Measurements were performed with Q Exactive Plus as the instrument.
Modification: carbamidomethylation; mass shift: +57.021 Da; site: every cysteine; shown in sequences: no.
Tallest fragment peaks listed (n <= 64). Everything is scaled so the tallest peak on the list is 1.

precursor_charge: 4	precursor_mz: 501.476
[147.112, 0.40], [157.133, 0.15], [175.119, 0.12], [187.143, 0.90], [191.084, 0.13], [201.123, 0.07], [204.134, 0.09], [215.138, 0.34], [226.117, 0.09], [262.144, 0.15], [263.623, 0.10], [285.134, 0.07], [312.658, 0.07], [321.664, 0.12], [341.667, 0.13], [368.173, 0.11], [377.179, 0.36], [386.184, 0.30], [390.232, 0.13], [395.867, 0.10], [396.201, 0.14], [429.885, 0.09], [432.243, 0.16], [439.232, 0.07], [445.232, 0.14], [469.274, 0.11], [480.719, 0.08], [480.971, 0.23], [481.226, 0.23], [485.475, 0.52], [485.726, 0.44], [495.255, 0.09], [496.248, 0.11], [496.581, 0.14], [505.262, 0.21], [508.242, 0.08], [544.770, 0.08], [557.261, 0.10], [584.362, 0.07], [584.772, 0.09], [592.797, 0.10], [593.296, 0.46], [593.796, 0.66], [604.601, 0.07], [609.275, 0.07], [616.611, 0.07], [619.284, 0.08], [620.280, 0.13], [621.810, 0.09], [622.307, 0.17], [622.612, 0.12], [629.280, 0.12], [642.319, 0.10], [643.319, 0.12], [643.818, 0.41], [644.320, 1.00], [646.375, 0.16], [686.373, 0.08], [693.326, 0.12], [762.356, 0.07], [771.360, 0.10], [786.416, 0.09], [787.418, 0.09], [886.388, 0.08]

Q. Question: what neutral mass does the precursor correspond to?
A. First m/z − 1.00728, then × 4: 2001.875 Da.

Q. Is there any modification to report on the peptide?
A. Yes, the peptide has oxidation on M1.

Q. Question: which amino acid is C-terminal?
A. K, that is, lysine.

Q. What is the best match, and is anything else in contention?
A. M[+15.9949]ADFHKEELDEHDKDK
Chance of being right: 0.98

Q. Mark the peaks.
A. 147.112 y1, 191.084 a2, 312.658 y5-H2O²⁺, 321.664 y5²⁺, 377.179 y6-H2O²⁺, 386.184 y6²⁺, 390.232 y3, 485.475 precursor-CH4SO⁴⁺, 485.726 precursor-CH4SO⁴⁺ 13C, 505.262 y4, 508.242 y12³⁺, 557.261 y13³⁺, 619.284 y15³⁺, 620.280 y10-H2O²⁺, 629.280 y10²⁺, 642.319 y5, 693.326 y11²⁺, 771.360 y6, 886.388 y7

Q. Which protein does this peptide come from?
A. Thyroid hormone receptor-associated protein 3 (Thrap3, Q569Z6), residues 419 to 434.

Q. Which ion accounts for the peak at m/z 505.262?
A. Assignment for m/z 505.262: y4, i.e. the last 4 residues (DKDK), charge 1+.

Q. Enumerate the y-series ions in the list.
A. y1, y3, y4, y5, y6, y7, y10, y11, y12, y13 and y15.